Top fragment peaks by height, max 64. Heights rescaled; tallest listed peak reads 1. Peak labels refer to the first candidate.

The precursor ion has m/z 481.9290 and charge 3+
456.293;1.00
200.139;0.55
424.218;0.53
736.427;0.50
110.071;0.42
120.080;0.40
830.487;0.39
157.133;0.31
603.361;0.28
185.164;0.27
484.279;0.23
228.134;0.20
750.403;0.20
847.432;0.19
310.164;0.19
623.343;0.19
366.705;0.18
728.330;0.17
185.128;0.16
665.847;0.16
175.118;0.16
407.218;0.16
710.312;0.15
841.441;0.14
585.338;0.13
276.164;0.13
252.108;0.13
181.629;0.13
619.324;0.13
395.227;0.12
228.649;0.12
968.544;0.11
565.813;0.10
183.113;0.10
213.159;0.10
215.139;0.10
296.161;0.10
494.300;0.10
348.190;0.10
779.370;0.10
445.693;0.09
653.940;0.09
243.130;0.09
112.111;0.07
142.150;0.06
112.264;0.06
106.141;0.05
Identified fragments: 175.118 = y1 +R; 456.293 = y4 +PAL; 228.649 = y4^2+; 603.361 = y5 +F; 830.487 = y7 +NL; 484.279 = y8^2+ +H; 565.813 = y9^2+ +Y; 665.847 = y11^2+ +AE; 185.128 = b2 +LA; 728.330 = b6; 296.161 = b3-H2O; 710.312 = b6-H2O; 157.133 = a2; 200.139 = internal-NL-CO; 228.134 = internal-NL; 252.108 = internal-HN; 110.071 = imm H; 120.080 = imm F
Best hit: LAEYHNLFPALR 0.99
Modifications: none | Chemical formula: C68H102N18O17 | Mass error: -1.3 ppm | Bond coverage: 9 of 11 | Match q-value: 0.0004 | Source protein: Probable pyridoxal 5'-phosphate synthase subunit PDX2 (PDX2, Q8LAD0) | Taxon: Arabidopsis thaliana | Precursor neutral mass: 1442.765 Da

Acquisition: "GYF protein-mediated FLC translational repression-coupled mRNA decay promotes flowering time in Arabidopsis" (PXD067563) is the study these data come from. Source organism: Arabidopsis thaliana. Sample conditions: material: seedlings; time: 1 week old; genotype: wild type; treatment: GFP-Trap pull-down; extract: GFP-Trap immunoprecipitate, on-bead digest. The proteins underwent trypsin digestion. Setup: Orbitrap Eclipse, HCD.